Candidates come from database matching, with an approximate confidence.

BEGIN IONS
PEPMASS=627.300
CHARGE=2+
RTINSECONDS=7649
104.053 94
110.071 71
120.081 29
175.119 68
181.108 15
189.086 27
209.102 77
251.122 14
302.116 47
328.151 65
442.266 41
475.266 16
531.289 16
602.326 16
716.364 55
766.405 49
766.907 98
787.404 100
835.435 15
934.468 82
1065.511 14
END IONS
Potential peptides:
  STMFANALQDR (very strong, 99%)
PTMs: none
Calculated monoisotopic mass: 1252.5870 Da
Matched intensity: 54%
Peak labels: 104.053 [M immonium]; 120.081 [F immonium]; 175.119 [y1+]; 189.086 [b2+]; 302.116 [b3-H2O+]; 531.289 [y4+]; 602.326 [y5+]; 716.364 [y6+]; 787.404 [y7+]; 934.468 [y8+]; 1065.511 [y9+]

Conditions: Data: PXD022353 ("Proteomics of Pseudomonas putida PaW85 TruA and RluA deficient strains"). The biological material was derived from Pseudomonas putida KT2440. Experimental condition: strain: PaW85 (KT2440 isogenic); material: whole cells; genotype: rluA deletion; medium: M9 glucose + casamino acids; time: mid-log phase. Digestion: trypsin. Instrument used: LTQ Orbitrap XL.